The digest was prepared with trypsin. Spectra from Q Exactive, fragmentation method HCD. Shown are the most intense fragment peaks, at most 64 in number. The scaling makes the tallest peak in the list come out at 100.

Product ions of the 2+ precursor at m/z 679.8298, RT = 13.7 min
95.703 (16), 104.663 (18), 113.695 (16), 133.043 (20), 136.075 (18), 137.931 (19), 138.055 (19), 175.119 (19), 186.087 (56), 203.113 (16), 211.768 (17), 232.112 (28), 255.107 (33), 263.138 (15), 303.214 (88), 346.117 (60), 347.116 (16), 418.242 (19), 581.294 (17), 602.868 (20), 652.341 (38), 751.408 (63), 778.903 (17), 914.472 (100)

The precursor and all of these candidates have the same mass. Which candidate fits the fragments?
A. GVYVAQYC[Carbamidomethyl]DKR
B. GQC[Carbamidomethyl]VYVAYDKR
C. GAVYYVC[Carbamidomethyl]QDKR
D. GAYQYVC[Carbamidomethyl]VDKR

B

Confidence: 99%
Fragment ions:
133.04 Imm-C(cam)
136.08 Imm-Y
175.12 y1
186.09 b2
263.14 internal VY
303.21 y2
346.12 b3
418.24 y3
652.34 y5
751.41 y6
914.47 y7